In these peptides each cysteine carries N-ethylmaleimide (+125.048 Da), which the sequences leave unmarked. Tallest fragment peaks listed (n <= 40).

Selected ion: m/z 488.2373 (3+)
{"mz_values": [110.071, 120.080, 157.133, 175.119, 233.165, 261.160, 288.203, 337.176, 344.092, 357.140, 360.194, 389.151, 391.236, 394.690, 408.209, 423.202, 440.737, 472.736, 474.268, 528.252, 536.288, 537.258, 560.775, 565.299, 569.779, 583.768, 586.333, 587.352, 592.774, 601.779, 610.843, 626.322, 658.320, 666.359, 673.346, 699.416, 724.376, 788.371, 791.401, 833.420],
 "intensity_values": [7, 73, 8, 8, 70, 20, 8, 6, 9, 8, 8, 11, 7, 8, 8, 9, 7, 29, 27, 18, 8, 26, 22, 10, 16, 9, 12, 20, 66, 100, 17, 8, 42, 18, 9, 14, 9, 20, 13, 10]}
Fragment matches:
y1+	175.12
y3+	423.20
y4+	536.29
y5+	673.35
y5++	337.18
y6+	788.37
y6++	394.69
y8++	472.74
y9++	537.26
y10++	601.78
y11++	658.32
b2+	261.16
y6-CH4SO+	724.38
y8-CH4SO++	440.74
y9-H2O++	528.25
y10-CH4SO++	569.78
y10-H2O++	592.77
y11-CH4SO++	626.32
a2+	233.17
imm H	110.07
imm F	120.08
Leading candidate: FLEEGVDHIM[Oxidation]TR
Probability correct: 99%
Elemental formula: C63H99N17O21S
Monoisotopic mass: 1461.6922 Da
Mass error: -1.5 ppm
Explained intensity: 70%
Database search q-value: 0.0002
Measured neutral mass: 1461.690 Da

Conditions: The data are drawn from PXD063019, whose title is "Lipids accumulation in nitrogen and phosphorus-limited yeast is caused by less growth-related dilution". Organisms in this study: Yarrowia lipolytica and Rhodotorula toruloides. Sample conditions: strain: IFO0880; material: cells; method: label-free data-dependent acquisition, Orbitrap Fusion Lumos. The peptides come from proteins digested with trypsin. The data were collected using HCD fragmentation.